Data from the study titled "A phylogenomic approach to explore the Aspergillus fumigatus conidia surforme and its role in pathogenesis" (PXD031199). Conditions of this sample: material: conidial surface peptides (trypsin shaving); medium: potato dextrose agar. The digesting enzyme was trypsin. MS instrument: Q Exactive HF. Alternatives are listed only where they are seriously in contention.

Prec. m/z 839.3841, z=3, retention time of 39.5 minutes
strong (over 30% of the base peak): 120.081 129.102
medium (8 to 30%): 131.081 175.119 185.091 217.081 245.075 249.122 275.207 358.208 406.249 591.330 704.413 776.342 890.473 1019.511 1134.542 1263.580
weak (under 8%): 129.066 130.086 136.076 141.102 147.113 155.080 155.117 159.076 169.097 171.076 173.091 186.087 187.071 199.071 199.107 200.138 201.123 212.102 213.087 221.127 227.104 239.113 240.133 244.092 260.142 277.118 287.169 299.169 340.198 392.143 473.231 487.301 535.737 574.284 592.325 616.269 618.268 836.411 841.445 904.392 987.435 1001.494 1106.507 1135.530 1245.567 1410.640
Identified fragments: 129.102 [y1-H2O+] | 120.081 [imm F] | 591.330 [y5+] | 890.473 [y8+] | 704.413 [y6+] | 776.342 [b8+] | 1134.542 [y10+] | 245.075 [int(ED)] | 406.249 [y3+] | 275.207 [y2+] | 131.081 [a2+] | 1019.511 [y9+] | 217.081 [int(DT)] | 1263.580 [y11+] | 249.122 [int(TF)] | 358.208 [b4+] | 260.142 [int(MK)] | 147.113 [y1+] | 186.087 [int(GQ)] | 299.169 [int(IGQ)] | 159.076 [b2+] | 200.138 [int(AK)] | 473.231 [b5+] | 904.392 [b9+] | 221.127 [int(TF-CO)] | 1410.640 [y12+] | 130.086 [y1-NH3+] | 244.092 [int(DQ)] | 187.071 [int(AD)] | 340.198 [b4-H2O+] | 199.071 [int(DT-H2O)] | 277.118 [int(FE)] | 287.169 [b3+] | 1106.507 [b11+] | 392.143 [int(FED)] | 987.435 [b10-H2O+] | 1001.494 [y9-H2O+] | 574.284 [b6+] | 1245.567 [y11-H2O+]
Proposed peptide: SAKADTSDQTTFEDEGEIGQMKK
Conf.: 99%
Alternative assignments: nothing close
Modified residues: none; Chemical formula: C103H166N28O43S; Monoisotopic mass: 2515.1384 Da; Precursor mass error: -3.2 ppm; Matched intensity: 77%; Bonds covered: 17 of 22; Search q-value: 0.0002; Observed mass: 2515.130 Da